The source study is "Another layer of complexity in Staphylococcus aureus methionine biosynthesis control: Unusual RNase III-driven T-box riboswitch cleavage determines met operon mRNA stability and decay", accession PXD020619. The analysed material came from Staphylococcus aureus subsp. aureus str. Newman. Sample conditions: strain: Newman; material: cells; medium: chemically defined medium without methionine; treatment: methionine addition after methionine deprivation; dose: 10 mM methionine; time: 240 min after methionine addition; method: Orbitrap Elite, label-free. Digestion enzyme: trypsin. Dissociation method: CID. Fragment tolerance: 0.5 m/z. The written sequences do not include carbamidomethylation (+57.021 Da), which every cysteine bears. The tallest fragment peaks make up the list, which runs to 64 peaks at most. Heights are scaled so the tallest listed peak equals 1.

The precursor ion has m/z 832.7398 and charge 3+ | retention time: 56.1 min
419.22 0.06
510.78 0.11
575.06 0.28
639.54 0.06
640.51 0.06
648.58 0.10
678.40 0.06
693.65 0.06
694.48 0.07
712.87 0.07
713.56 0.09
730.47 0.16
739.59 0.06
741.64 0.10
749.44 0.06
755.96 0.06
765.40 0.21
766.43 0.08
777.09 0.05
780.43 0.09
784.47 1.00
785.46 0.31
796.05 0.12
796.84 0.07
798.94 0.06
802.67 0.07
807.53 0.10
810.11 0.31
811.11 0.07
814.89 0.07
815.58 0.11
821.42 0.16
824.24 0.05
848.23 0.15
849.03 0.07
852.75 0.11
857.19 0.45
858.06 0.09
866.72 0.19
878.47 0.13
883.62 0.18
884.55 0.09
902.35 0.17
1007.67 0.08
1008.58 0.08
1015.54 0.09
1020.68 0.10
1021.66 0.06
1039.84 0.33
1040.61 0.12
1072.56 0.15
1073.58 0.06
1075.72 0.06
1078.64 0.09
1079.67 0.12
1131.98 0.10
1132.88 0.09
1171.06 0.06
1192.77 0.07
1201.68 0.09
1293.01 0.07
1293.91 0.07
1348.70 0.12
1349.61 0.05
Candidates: {"RTQIVADVHQFEGHIACDANSK": "moderate", "RTQVIADVHQFEGHIACDANSK": "very weak"}
The evidence is split between these peptides.
Observed mass: 2495.198 Da
Labelled peaks, taking the likeliest candidate:
m/z 419.22: y4+
m/z 694.48: y6+ +CD
m/z 765.40: y7+ +A
m/z 878.47: y8+ +I
m/z 1015.54: y9+ +H
m/z 1072.56: y10+ +G
m/z 1201.68: y11+ +E
m/z 1348.70: y12+ +F
m/z 807.53: y14++ +HQ
m/z 857.19: y15++ +V
m/z 784.47: b7+
m/z 883.62: b8+ +V
m/z 1020.68: b9+ +H
m/z 510.78: b9++
m/z 575.06: b10++ +Q
m/z 648.58: b11++ +F
m/z 712.87: b12++ +E
m/z 741.64: b13++ +G
m/z 810.11: b14++ +H
m/z 866.72: b15++ +I
m/z 902.35: b16++ +A
m/z 1039.84: b18++ +CD
m/z 1131.98: b20++ +AN
m/z 639.54: b11-H2O++
m/z 785.46: b7+ isotope
m/z 884.55: b8+ isotope
m/z 1021.66: b9+ isotope
m/z 1073.58: y10+ isotope
m/z 1349.61: y12+ isotope